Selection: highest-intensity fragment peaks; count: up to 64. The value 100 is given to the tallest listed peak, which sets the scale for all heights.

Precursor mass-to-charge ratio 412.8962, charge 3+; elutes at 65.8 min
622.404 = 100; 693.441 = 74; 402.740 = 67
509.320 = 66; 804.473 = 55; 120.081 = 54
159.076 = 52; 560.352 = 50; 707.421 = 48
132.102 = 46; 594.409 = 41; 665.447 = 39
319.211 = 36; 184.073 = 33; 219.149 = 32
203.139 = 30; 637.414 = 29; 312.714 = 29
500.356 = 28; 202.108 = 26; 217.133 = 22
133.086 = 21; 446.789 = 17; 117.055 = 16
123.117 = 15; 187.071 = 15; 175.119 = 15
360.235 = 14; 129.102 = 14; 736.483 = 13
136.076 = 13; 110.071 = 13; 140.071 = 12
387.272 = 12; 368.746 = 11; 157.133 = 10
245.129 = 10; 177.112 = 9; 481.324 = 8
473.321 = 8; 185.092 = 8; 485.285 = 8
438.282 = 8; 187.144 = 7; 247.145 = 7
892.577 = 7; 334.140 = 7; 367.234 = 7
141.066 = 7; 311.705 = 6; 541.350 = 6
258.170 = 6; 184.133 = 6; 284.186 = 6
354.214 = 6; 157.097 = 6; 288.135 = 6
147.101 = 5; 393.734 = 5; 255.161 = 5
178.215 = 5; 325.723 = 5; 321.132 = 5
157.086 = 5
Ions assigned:
- 175.119: y1
- 360.235: y3
- 473.321: y4
- 560.352: y5
- 707.421: y6
- 354.214: y6++
- 804.473: y7
- 402.740: y7++
- 187.071: b2
- 334.140: b3
- 393.734: y7-H2O++
- 159.076: a2
- 120.081: imm F
Interpretation: DAFVPFSIGKR [99%]
Mods: none | Elemental formula: C58H89N15O15 | Cleavages seen: 8 of 10 | Neutral mass: 1235.667 Da | Residues whose order the peaks leave open: D1-A2, G9-K10

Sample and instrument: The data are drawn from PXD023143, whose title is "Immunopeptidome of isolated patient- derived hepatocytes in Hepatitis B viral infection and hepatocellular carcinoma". The sample comes from Homo sapiens. Recorded for this sample: extract: HLA-I bound peptides (immunoprecipitation). Prep note: protease digestion skipped. These are HCD spectra acquired on Orbitrap Fusion Lumos.